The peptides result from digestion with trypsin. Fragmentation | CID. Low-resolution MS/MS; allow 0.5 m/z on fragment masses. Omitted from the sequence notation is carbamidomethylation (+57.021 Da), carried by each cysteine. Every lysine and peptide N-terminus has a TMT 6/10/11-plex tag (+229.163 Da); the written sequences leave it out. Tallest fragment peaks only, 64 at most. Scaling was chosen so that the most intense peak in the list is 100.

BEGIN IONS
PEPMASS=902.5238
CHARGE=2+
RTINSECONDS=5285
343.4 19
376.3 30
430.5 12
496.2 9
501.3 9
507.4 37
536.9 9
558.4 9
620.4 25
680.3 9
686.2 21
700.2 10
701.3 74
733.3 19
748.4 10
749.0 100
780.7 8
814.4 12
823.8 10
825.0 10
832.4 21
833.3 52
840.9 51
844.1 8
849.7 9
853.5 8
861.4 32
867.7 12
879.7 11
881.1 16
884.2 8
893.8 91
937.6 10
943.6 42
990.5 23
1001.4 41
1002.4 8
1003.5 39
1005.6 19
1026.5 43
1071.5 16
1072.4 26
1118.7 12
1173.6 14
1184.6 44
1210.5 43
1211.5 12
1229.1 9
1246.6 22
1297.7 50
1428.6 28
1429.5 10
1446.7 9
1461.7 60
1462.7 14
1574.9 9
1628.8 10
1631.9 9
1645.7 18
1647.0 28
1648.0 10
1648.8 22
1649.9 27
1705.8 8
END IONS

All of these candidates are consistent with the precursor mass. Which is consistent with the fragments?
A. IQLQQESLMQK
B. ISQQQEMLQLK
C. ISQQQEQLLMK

C: ISQQQEQLLMK.

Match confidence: near certain
Fragment ions: 376.3 y1; 507.4 y2; 620.4 y3; 733.3 y4; 861.4 y5; 990.5 y6; 1118.7 y7; 1246.6 y8; 1461.7 y10; 343.4 b1; 558.4 b3; 686.2 b4; 814.4 b5; 943.6 b6; 1071.5 b7; 1184.6 b8; 1297.7 b9; 1428.6 b10; 893.8 prec-H2O++; 1429.5 b10 isotope; 1462.7 y10 isotope